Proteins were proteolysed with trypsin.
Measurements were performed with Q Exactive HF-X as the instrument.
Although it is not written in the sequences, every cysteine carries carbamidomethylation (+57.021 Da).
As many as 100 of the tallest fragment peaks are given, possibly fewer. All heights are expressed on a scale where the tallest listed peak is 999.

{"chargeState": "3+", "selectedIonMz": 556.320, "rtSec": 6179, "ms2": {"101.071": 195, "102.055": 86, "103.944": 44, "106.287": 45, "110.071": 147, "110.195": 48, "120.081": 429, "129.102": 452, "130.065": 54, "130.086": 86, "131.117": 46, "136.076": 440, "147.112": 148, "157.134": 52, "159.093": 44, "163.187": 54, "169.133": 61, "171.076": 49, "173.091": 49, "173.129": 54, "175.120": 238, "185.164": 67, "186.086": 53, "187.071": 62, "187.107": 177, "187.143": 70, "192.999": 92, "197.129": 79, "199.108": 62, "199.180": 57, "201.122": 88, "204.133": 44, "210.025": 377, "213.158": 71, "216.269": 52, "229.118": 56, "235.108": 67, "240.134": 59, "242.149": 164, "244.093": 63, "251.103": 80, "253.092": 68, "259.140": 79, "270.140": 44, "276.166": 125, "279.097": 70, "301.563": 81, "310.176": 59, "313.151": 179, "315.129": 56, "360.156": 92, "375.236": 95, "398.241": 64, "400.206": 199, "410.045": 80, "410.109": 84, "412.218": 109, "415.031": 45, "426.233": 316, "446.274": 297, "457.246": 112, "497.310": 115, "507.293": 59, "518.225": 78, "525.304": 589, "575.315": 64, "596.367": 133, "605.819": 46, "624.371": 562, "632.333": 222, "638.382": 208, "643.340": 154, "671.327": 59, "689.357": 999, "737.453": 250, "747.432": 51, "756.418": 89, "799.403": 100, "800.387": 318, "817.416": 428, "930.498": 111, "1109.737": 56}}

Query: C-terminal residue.
R, arginine.

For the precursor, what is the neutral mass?
Multiplying (m/z − 1.00728) by 3 gives a neutral mass of 1665.938 Da.

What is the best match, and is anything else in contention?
{"IPSGAIVVLQGGEAVTR": 0.95}

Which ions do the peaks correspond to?
imm Q = 101.071, imm E = 102.055, y1 = 175.120, GAI internal = 242.149, GGE internal = 244.093, y2-NH3 = 259.140, y2 = 276.166, PSGA internal = 313.151, GGEA internal = 315.129, y3 = 375.236, a5 = 398.241, y8-H2O 2+ = 400.206, b5 = 426.233, y4 = 446.274, y9-NH3 2+ = 457.246, PSGAIV internal = 525.304, y5 = 575.315, y6 = 632.333, b7 = 638.382, y7 = 689.357, b8 = 737.453, y8-H2O = 799.403, y8-NH3 = 800.387, y8 = 817.416, y9 = 930.498

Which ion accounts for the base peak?
The ion y7 gives the peak at m/z 689.357; it corresponds to the last 7 residues (GGEAVTR), charge 1+.

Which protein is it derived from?
Xaa-Pro dipeptidase (DPMN_175637, A0A9D4IG83, Dreissena polymorpha), residues 41 to 57.

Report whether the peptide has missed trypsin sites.
Missed cleavages: none.